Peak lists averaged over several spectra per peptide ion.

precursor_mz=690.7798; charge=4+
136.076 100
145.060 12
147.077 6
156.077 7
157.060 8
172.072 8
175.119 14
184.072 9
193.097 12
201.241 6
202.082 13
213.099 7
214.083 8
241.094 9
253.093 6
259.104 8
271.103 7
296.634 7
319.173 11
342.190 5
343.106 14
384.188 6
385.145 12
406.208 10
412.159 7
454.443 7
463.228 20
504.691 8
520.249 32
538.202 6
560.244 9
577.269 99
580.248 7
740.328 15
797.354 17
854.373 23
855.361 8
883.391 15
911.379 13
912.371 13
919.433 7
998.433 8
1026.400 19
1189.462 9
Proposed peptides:
1. GGSGGGHSGGSGGNYGGGSGSGGGSGGGYGGGSGSR - strong, 90%
Mods: none
Formula: C104H154N42O48
Calculated monoisotopic mass: 2759.0901 Da
Share of listed intensity explained: 72%
Bond coverage: 15 of 35
Source protein: Keratin, type I cytoskeletal 9 (KRT9, P35527)
Protein positions: 544-579
Organism: Homo sapiens
Peaks accounted for:
175.119,y(1)
319.173,y(3)
406.208,y(4)
463.228,y(5)
520.249,y(6)
577.269,y(7)
740.328,y(8)
797.354,y(9)
854.373,y(10)
998.433,y(12)
202.082,b(3)
259.104,b(4)
912.371,b(13)
1026.400,b(14)
1189.462,b(15)
560.244,y(7)-NH3
184.072,b(3)-H2O
241.094,b(4)-H2O
504.691,b(14)-H2O(2+)
145.060,GS internal
172.072,GN internal
136.076,imm(Y)

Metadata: The sample analysed here came from Homo sapiens. Ion dissociation was performed by HCD.